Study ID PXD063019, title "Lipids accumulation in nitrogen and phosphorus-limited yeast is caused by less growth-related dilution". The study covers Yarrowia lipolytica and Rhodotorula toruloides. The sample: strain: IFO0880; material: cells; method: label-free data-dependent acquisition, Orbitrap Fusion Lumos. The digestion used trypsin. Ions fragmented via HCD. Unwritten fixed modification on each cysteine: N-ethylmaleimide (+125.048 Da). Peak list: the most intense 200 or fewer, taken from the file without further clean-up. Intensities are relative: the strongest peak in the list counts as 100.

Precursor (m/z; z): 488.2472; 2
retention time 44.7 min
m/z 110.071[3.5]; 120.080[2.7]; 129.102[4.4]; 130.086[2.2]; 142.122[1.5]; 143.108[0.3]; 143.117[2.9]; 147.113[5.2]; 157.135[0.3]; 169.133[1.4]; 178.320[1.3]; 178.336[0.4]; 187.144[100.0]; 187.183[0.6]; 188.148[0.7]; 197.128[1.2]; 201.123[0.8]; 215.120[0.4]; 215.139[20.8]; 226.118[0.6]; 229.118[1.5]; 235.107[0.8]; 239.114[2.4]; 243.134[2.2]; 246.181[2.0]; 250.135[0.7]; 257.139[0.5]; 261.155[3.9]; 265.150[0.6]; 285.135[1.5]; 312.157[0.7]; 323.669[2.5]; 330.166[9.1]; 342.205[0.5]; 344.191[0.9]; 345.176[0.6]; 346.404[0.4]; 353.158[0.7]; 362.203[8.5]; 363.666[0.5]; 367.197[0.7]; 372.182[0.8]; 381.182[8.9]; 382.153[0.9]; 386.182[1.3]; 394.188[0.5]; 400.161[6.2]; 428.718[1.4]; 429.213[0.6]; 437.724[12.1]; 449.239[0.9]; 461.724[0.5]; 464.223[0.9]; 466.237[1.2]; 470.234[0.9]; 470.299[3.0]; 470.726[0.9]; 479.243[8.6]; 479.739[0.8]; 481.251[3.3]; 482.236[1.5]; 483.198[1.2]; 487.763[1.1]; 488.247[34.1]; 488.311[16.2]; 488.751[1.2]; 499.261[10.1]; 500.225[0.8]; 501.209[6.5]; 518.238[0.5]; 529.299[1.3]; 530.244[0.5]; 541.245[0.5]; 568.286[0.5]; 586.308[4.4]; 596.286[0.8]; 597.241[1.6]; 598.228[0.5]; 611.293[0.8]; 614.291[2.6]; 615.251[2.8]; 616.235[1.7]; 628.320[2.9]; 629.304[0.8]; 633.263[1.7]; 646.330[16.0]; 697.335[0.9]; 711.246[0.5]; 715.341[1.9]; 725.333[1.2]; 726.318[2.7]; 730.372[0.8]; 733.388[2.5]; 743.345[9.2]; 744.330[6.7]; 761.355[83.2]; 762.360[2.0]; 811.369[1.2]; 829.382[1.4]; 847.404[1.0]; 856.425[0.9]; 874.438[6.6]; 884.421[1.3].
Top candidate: TLDFHTNK
How sure: confident, 99%
Modified residues: none; Formula: C43H66N12O14; Precursor error: -2.4 ppm; Share of listed intensity explained: 85%; Neutral mass: 974.480 Da; Residues the ladder does not order: none
Fragment assignments:
ion	m/z
imm(H)	110.071
imm(F)	120.080
y(1)-H2O	129.102
y(1)-NH3	130.086
y(1)	147.113
a(2)	187.144
a(2) 13C	188.148
b(2)-H2O	197.128
internal-LD-CO	201.123
b(2)	215.139
internal-LD	229.118
internal-HT	239.114
y(4) 2+	250.135
internal-FH-CO	257.139
y(2)	261.155
internal-FH	285.135
b(3)-H2O	312.157
y(5) 2+	323.669
b(3)	330.166
y(3)-H2O	344.191
y(3)-NH3	345.176
internal-HTN	353.158
y(3)	362.203
y(6) 2+	381.182
internal-FHT	386.182
internal-DFH	400.161
y(7)-H2O 2+	428.718
y(7)-NH3 2+	429.213
y(7) 2+	437.724
precursor-H2O 2+	479.243
precursor-NH3 2+	479.739
y(4)-H2O	481.251
y(4)-NH3	482.236
precursor 2+	488.247
precursor 2+ 13C	488.751
y(4)	499.261
internal-FHTN	500.225
internal-DFHT	501.209
b(5)-H2O	596.286
b(5)	614.291
y(5)-H2O	628.320
y(5)-NH3	629.304
y(5)	646.330
b(6)-H2O	697.335
b(6)	715.341
y(6)-H2O	743.345
y(6)-NH3	744.330
y(6)	761.355
y(6) 13C	762.360
b(7)-H2O	811.369
b(7)	829.382
y(7)-H2O	856.425
y(7)	874.438